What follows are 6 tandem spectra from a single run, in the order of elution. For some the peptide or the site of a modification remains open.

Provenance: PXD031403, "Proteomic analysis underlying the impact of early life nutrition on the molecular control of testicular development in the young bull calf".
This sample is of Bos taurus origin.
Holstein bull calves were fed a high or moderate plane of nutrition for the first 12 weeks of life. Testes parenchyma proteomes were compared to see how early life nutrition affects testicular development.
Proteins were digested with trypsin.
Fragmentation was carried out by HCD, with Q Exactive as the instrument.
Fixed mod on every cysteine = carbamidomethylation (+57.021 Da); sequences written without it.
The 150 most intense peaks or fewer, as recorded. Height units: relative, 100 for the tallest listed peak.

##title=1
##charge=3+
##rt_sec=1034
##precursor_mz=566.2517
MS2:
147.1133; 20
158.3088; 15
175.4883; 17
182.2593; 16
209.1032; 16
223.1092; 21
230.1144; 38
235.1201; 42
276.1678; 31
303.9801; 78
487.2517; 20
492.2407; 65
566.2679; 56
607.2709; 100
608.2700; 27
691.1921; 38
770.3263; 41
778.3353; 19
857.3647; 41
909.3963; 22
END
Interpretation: TQPHSSTTSYDSETR
P(correct): 90%
Modifications: none
Chemical formula: C68H105N21O30
Matched intensity: 53%
Bonds covered: 6 of 14
Explained peaks: b2 = 230.1144, int. PH = 235.1201, y2 = 276.1678, y4 = 492.2407, y5 = 607.2709, y5 isotope = 608.2700, y6 = 770.3263, y7 = 857.3647

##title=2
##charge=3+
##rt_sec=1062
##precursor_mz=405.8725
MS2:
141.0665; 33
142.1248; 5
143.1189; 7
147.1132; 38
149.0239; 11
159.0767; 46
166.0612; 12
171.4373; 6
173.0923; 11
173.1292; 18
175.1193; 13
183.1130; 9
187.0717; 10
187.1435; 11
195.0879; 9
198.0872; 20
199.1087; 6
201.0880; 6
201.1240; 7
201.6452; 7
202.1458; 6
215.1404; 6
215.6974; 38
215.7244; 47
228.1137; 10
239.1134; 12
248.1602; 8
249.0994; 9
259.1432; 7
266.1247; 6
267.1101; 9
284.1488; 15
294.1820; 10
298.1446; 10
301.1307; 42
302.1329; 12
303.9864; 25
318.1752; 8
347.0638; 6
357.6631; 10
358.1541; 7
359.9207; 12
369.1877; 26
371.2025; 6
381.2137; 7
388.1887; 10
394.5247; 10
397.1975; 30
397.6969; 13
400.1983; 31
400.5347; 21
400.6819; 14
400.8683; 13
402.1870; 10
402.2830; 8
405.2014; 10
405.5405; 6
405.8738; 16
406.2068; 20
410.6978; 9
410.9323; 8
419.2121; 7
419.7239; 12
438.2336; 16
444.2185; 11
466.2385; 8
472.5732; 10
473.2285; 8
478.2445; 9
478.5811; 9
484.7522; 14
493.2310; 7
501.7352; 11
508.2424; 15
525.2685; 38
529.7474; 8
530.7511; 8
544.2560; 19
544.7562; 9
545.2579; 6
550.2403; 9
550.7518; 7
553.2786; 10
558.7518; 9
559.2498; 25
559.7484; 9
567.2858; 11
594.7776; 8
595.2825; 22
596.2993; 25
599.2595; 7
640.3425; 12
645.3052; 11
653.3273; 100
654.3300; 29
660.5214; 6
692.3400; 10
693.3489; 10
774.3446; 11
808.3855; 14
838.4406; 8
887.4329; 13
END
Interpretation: KAEIEHEMTK
P(correct): 90%
Modifications: none
Chemical formula: C51H86N14O18S
Matched intensity: 18%
Bonds covered: 8 of 9
Explained peaks: y1 = 147.1132, b2-NH3 = 183.1130, y2 = 248.1602, precursor-NH3^3+ = 400.1983, precursor-NH3^3+ isotope = 400.5347, precursor-NH3^3+ 2nd isotope = 400.8683, precursor^3+ = 405.8738, precursor^3+ isotope = 406.2068, b7-NH3^2+ = 410.6978, b7^2+ = 419.2121, y7^2+ = 444.2185, y4 = 508.2424, y9^2+ = 544.2560, y9^2+ isotope = 544.7562, y9^2+ 2nd isotope = 545.2579, y5 = 645.3052, y6 = 774.3446, y7 = 887.4329

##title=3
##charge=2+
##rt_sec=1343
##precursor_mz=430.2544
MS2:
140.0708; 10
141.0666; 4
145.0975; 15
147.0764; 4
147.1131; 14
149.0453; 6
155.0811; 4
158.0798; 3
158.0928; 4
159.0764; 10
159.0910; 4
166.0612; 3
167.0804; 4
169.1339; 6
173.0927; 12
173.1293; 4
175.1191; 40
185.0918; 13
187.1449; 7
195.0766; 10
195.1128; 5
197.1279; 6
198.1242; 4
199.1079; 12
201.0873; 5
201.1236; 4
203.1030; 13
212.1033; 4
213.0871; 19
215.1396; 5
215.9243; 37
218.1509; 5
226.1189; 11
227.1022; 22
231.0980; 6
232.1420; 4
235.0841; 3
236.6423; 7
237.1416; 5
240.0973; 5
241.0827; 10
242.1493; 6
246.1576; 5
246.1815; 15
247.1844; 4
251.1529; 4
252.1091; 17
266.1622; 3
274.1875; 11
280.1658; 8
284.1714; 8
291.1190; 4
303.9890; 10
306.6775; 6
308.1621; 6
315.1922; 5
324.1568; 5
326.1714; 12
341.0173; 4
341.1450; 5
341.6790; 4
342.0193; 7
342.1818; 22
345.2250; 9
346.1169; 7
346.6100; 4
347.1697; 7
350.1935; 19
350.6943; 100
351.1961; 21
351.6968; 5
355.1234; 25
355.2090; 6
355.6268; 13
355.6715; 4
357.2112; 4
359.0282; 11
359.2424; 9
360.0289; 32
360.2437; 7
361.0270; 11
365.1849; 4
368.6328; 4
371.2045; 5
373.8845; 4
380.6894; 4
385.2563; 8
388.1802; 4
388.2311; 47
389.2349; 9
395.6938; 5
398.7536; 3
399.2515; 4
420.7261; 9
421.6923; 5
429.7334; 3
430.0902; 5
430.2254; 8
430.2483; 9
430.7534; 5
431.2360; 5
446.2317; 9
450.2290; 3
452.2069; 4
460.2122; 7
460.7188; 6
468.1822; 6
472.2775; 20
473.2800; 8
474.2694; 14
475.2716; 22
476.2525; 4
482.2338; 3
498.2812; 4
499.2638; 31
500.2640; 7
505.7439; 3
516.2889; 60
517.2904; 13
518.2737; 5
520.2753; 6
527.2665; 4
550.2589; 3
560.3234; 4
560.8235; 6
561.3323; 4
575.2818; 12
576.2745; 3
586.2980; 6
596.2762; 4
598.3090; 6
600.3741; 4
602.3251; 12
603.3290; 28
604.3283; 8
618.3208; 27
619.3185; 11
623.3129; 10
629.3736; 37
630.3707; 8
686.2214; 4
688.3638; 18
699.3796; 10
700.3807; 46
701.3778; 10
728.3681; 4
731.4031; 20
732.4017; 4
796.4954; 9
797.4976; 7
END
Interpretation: SLALSAAAR
P(correct): 70%
Explained peaks: y1-NH3 = 158.0928, a2 = 173.1293, y1 = 175.1191, b2 = 201.1236, y2 = 246.1576, y4-NH3 = 371.2045, y4 = 388.2311, y4 isotope = 389.2349, b5 = 472.2775, b5 isotope = 473.2800

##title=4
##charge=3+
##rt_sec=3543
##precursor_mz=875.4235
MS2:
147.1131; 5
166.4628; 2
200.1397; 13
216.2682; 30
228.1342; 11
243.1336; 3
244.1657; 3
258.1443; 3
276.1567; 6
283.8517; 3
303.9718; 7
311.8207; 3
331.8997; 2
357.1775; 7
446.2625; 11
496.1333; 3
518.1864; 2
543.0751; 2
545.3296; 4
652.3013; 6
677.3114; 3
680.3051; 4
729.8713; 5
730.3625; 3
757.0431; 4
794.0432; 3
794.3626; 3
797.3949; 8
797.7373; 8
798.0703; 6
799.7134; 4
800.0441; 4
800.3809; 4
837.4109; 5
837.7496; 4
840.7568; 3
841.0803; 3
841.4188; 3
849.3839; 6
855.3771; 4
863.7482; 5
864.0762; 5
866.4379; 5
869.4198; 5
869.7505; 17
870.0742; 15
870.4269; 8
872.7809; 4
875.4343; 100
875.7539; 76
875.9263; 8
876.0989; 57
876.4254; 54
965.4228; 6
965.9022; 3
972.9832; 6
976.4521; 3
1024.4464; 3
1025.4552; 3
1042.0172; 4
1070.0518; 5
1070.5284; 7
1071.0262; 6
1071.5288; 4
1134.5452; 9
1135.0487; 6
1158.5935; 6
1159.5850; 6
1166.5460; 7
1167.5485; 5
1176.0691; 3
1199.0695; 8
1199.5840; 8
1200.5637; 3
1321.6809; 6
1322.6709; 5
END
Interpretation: NLEEGHSSAVAAHYNELQEVGLEK
P(correct): 90%
Modifications: none
Chemical formula: C112H174N32O41
Matched intensity: 26%
Bonds covered: 12 of 23
Explained peaks: y1 = 147.1131, a2 = 200.1397, b2 = 228.1342, int. LE = 243.1336, y2-H2O = 258.1443, y2 = 276.1567, b3 = 357.1775, y4 = 446.2625, y5 = 545.3296, b13^2+ = 652.3013, b6 = 680.3051, y12^2+ = 729.8713, y22^3+ = 799.7134, y22^3+ isotope = 800.0441, y22^3+ 2nd isotope = 800.3809, y23^3+ = 837.4109, y23^3+ isotope = 837.7496, b16^2+ = 855.3771, precursor-H2O^3+ = 869.4198, precursor-NH3^3+ = 869.7505, y18^2+ = 972.9832, y21^2+ = 1134.5452, y21^2+ isotope = 1135.0487, y10 = 1158.5935, b12 = 1166.5460, b12 isotope = 1167.5485, y22^2+ = 1199.0695, y11 = 1321.6809

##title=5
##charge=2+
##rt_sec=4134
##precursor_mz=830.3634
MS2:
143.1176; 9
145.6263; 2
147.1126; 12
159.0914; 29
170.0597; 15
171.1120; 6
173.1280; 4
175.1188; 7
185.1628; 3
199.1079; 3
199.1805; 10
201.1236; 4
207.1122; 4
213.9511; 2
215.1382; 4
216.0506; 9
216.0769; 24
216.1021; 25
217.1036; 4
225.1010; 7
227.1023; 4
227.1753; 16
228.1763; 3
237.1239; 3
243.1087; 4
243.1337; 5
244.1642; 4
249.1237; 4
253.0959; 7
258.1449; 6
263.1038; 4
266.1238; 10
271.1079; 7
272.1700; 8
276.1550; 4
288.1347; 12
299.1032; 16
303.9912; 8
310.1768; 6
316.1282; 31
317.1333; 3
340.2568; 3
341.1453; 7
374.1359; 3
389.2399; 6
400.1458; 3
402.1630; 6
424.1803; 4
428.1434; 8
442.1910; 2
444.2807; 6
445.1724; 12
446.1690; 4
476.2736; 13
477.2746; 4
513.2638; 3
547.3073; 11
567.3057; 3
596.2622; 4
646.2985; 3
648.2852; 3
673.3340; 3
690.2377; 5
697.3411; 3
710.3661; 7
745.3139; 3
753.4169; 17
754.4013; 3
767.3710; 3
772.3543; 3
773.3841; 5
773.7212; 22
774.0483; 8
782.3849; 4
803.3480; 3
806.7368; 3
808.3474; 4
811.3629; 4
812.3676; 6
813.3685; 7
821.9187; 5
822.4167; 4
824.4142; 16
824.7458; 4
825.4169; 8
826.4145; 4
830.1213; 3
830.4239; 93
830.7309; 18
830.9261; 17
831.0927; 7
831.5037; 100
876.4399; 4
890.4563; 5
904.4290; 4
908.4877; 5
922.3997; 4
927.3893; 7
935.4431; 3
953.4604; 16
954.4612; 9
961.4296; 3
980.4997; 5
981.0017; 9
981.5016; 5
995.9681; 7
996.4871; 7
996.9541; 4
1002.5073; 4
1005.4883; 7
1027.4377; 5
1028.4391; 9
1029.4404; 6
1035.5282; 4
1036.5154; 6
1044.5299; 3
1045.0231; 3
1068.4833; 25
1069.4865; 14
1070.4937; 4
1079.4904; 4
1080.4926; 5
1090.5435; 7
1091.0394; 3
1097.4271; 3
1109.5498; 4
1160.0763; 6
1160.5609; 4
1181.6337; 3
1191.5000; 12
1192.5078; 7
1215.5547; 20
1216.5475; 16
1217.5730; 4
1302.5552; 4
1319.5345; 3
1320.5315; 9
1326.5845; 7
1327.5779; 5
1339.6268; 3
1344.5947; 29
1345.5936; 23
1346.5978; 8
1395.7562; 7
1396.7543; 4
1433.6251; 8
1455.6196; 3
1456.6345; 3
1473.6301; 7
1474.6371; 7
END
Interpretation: WEEFDENYASLEK
P(correct): 99%
Modifications: none
Chemical formula: C75H102N16O27
Matched intensity: 30%
Bonds covered: 12 of 12
Explained peaks: y1 = 147.1126, imm W = 159.0914, y2-H2O = 258.1449, y2 = 276.1550, a2 = 288.1347, b2 = 316.1282, b2 isotope = 317.1333, y3 = 389.2399, b3 = 445.1724, y4 = 476.2736, y4 isotope = 477.2746, y5 = 547.3073, y6 = 710.3661, y7 = 824.4142, y7 isotope = 825.4169, y7 2nd isotope = 826.4145, y8-H2O = 935.4431, y8 = 953.4604, y8 isotope = 954.4612, y9 = 1068.4833, y9 isotope = 1069.4865, y9 2nd isotope = 1070.4937, y10 = 1215.5547, y10 isotope = 1216.5475, y11-H2O = 1326.5845, y11-H2O isotope = 1327.5779, y11 = 1344.5947, y11 isotope = 1345.5936, y11 2nd isotope = 1346.5978, y12-H2O = 1455.6196, y12-H2O isotope = 1456.6345, y12 = 1473.6301, y12 isotope = 1474.6371
Further peaks fit a co-eluting peptide: LLLEYTDTNYEER [z=2] - y1 = 175.1188, b2 = 227.1753, b3 = 340.2568, y6 = 811.3629, y8 = 1027.4377, y10 = 1319.5345

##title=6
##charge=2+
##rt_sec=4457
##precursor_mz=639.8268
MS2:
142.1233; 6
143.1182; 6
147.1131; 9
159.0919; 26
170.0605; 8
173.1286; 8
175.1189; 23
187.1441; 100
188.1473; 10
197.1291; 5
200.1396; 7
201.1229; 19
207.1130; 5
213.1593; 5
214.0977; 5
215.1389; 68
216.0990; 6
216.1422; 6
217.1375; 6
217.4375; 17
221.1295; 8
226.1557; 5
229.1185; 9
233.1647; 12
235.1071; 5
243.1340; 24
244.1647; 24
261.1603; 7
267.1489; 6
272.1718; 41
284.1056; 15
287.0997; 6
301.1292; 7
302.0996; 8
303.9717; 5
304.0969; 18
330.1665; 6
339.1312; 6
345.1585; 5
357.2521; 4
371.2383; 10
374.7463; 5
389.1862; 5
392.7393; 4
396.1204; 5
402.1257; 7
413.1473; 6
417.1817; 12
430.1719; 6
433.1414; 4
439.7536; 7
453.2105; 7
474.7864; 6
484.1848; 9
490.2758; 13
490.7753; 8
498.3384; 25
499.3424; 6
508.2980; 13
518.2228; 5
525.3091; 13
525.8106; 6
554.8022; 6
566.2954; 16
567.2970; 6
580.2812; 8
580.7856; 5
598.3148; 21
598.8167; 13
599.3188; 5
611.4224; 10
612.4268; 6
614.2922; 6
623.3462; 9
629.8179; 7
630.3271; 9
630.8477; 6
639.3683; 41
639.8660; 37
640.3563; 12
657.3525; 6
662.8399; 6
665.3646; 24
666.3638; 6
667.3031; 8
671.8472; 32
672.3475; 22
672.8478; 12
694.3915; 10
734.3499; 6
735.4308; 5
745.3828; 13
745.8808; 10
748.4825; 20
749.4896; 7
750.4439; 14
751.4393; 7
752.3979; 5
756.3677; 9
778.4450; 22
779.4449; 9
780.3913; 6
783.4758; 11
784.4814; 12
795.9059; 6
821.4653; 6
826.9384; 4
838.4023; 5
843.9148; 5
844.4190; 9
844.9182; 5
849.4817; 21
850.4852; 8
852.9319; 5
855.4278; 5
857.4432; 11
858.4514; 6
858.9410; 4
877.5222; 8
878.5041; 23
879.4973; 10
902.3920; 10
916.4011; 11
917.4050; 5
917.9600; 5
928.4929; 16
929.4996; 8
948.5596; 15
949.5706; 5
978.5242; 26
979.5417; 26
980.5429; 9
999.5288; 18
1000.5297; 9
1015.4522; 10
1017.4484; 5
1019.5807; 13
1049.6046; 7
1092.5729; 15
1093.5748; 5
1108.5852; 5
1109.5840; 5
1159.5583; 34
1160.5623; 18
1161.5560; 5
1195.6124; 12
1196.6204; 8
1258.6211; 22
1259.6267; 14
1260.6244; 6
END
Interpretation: WNEALVLYDR
P(correct): 99%
Modifications: none
Chemical formula: C59H87N15O17
Matched intensity: 15%
Bonds covered: 8 of 9
Explained peaks: imm W = 159.0919, y1 = 175.1189, b2-NH3 = 284.1056, b2 = 301.1292, b3-NH3 = 413.1473, b3 = 430.1719, y3 = 453.2105, b4-NH3 = 484.1848, y4 = 566.2954, y4 isotope = 567.2970, b5 = 614.2922, y5 = 665.3646, y5 isotope = 666.3638, y6 = 778.4450, y6 isotope = 779.4449, y7 = 849.4817, y7 isotope = 850.4852, y8 = 978.5242, y9 = 1092.5729, y9 isotope = 1093.5748
Further peaks fit a co-eluting peptide: IEGDMIVCAAYAHELPK [z=3] - y1 = 147.1131, b2 = 243.1340, y2 = 244.1647, y3 = 357.2521, y5 = 623.3462, y6 = 694.3915, y8 = 928.4929, y9 = 999.5288, y10 = 1159.5583, y11 = 1258.6211